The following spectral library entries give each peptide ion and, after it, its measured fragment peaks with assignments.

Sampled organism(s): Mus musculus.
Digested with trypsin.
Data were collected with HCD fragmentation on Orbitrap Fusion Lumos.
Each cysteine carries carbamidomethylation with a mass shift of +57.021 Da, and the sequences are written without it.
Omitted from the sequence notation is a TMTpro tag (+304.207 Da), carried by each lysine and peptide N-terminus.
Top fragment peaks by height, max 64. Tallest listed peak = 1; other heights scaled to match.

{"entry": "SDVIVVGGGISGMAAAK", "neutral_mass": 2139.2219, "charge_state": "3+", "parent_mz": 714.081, "ions": [[104.05, 0.045, "imm. M"], [110.07, 0.061], [120.08, 0.048], [136.08, 0.044], [175.12, 0.077], [178.26, 0.237], [183.15, 0.053], [200.14, 0.163], [230.17, 0.117], [257.16, 0.037], [271.14, 0.103, "internal-VGGG"], [276.10, 0.049, "internal-SGM"], [276.17, 0.048], [305.21, 0.134, "intact tag"], [323.22, 0.053], [356.23, 0.044], [360.22, 0.129], [372.19, 0.042], [388.29, 0.070], [392.25, 0.038, "b1"], [409.25, 0.044], [409.75, 0.532], [451.32, 0.721, "y1"], [459.29, 0.390], [487.80, 0.241], [507.27, 0.157, "b2"], [516.31, 0.191], [519.31, 0.045], [522.36, 0.687, "y2"], [544.82, 0.273], [565.36, 0.061], [592.39, 0.042], [593.39, 0.610, "y3"], [601.36, 0.121], [605.34, 0.040], [606.34, 0.335, "b3"], [628.34, 0.051], [635.87, 0.045], [664.37, 0.050], [664.43, 0.396, "y4"], [693.42, 0.056], [705.39, 0.036], [718.43, 0.045], [719.43, 0.867, "b4"], [790.50, 0.037, "a5"], [795.47, 0.105, "y5"], [817.49, 0.046, "y15^2"], [818.50, 1.000, "b5"], [852.49, 0.195, "y6"], [900.98, 0.077], [903.56, 0.042], [908.55, 0.045], [917.56, 0.461, "b6"], [939.52, 0.247, "y7"], [957.53, 0.100], [974.59, 0.137, "b7"], [991.53, 0.038], [992.56, 0.050], [1031.61, 0.081, "b8"], [1088.63, 0.421, "b9"], [1201.72, 0.049, "b10"], [1266.63, 0.054], [1269.64, 0.069], [1271.66, 0.052]]}
Estimated confidence: secure, 99%

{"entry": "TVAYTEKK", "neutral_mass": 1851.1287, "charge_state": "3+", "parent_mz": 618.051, "ions": [[175.12, 0.076], [178.05, 0.058], [178.26, 0.139], [178.27, 0.116], [210.03, 0.238], [212.04, 0.041], [230.17, 0.321], [285.04, 0.043], [305.21, 0.174, "intact tag"], [314.18, 0.049], [323.22, 0.054], [348.26, 0.105], [349.72, 0.049], [363.72, 0.049], [388.29, 0.075], [406.26, 0.092, "b1"], [418.30, 0.043], [440.21, 0.101], [451.32, 0.353, "y1"], [505.33, 0.096, "b2"], [539.25, 0.061], [547.32, 0.069], [564.41, 0.046], [576.37, 0.128, "b3"], [584.85, 0.060], [590.36, 0.068], [612.05, 0.054, "parent-H2O^3"], [638.89, 0.067, "y5^2"], [674.41, 0.045, "y6^2"], [679.43, 0.087], [701.42, 0.050, "b7^2"], [723.94, 0.045, "y7^2"], [739.43, 0.066, "b4"], [774.47, 0.078], [795.47, 0.129], [808.48, 0.046], [809.47, 0.061], [811.99, 0.141], [817.46, 0.050], [839.00, 0.070], [840.48, 0.051, "b5"], [846.51, 0.129], [847.01, 0.166], [848.01, 0.604], [848.51, 1.000], [958.59, 0.041], [969.52, 0.074, "b6"], [984.51, 0.048], [1074.62, 0.128], [1076.62, 0.109], [1077.63, 0.217], [1080.64, 0.191], [1081.62, 0.045], [1113.72, 0.051, "y4"], [1290.75, 0.045], [1466.84, 0.087], [1531.86, 0.079], [1535.89, 0.041], [1536.89, 0.057], [1537.89, 0.322], [1539.89, 0.258], [1541.92, 0.130], [1543.89, 0.084], [1565.88, 0.042]]}
Estimated confidence: secure, 99%

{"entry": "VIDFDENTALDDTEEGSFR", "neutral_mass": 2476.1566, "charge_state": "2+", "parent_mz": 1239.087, "ions": [[120.08, 0.083, "imm. F"], [149.13, 0.042], [149.13, 0.078], [149.14, 0.084], [149.15, 0.219], [149.16, 0.086], [149.16, 0.083], [149.17, 0.035], [149.18, 0.033], [158.09, 0.045, "y1-NH3"], [175.12, 0.248, "y1"], [178.26, 0.126], [190.10, 0.041], [230.17, 0.218], [248.19, 0.053], [304.23, 0.058], [305.16, 0.093, "y2-NH3"], [305.21, 0.330, "intact tag"], [322.19, 0.063, "y2"], [376.29, 0.632, "a1"], [403.28, 0.040], [404.28, 1.000, "b1"], [409.22, 0.043, "y3"], [449.22, 0.067, "y4-NH3"], [466.24, 0.466, "y4"], [489.37, 0.033, "a2"], [517.37, 0.287, "b2"], [578.26, 0.054, "y5-NH3"], [595.28, 0.296, "y5"], [610.81, 0.041], [611.31, 0.047], [632.34, 0.032], [632.39, 0.567, "b3"], [724.33, 0.058, "y6"], [751.47, 0.045, "a4"], [779.46, 0.069, "b4"], [781.35, 0.094], [807.36, 0.054, "y7-H2O"], [825.28, 0.041], [825.37, 0.933, "y7"], [825.47, 0.036], [894.49, 0.276, "b5"], [905.37, 0.033], [922.39, 0.042, "y8-H2O"], [923.38, 0.041], [940.40, 0.538, "y8"], [1020.40, 0.032], [1023.53, 0.066, "b6"], [1055.42, 0.126, "y9"], [1137.58, 0.069, "b7"], [1168.51, 0.064, "y10"], [1220.62, 0.040, "b8-H2O"], [1221.58, 0.035], [1310.66, 0.047], [1340.60, 0.059, "y12"], [1341.60, 0.071, "y12 M+1"], [1437.63, 0.044, "y13-NH3"], [1454.65, 0.060, "y13"], [1566.68, 0.038], [1583.69, 0.116, "y14"], [1584.68, 0.133, "y14 M+1"], [1699.71, 0.034], [1845.79, 0.046, "y16"], [1846.78, 0.170]]}
Estimated confidence: secure, 99%